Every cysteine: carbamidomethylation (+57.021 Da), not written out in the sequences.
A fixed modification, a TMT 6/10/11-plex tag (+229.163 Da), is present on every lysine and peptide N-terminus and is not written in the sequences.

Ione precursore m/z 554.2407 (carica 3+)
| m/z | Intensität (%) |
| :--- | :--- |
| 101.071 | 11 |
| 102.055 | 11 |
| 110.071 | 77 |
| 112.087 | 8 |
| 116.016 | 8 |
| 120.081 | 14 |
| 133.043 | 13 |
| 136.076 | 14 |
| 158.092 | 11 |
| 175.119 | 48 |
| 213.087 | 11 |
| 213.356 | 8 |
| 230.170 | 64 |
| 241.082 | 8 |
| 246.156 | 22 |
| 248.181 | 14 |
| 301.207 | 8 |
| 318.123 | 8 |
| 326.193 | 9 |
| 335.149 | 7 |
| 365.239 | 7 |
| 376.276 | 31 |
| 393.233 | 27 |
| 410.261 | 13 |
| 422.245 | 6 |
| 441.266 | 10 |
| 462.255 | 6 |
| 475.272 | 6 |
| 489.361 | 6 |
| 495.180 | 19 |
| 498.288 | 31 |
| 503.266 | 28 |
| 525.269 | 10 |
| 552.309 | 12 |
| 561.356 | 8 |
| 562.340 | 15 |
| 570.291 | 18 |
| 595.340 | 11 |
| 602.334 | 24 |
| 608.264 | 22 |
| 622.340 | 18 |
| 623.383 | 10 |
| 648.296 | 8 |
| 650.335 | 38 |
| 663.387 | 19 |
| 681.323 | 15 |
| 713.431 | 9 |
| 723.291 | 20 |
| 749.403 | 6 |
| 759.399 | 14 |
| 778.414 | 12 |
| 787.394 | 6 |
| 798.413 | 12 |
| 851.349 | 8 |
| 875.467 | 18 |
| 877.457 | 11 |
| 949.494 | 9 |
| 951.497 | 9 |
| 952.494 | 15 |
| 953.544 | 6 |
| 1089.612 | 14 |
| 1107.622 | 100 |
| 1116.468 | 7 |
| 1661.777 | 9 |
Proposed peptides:
  YCQEQDLCCR (0.99)
PTMs: only the fixed ones
Monoisotopic mass: 1659.7006 Da
Precursor mass error: -0.2 ppm
Share of listed intensity explained: 30%
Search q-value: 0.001
Protein: Tubulointerstitial nephritis antigen-like (TINAGL1, Q9GZM7)
Location: 47-56
Species: Homo sapiens
Residues the ladder does not order: C2-Q3
Assignments: 101.071 = Q immonium; 102.055 = E immonium; 112.087 = R-NH3 immonium; 133.043 = C(cam) immonium; 136.076 = Y immonium; 158.092 = y1-NH3; 175.119 = y1; 230.170 = cleaved tag; 318.123 = y2-NH3; 335.149 = y2; 365.239 = a1; 393.233 = b1; 495.180 = y3; 525.269 = a2; 608.264 = y4; 681.323 = b3; 723.291 = y5; 851.349 = y6

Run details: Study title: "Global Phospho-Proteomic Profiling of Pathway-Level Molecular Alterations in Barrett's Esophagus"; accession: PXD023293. Species of origin: Homo sapiens. Sample details: material: esophageal biopsy; multiplexed: Barrett's esophagus, paired adjacent normal and non-Barrett's control biopsies. The enzyme used for digestion was trypsin. Recorded on Q Exactive HF-X. Processing: isotope clusters collapsed and converted to charge 1; other peaks left as measured.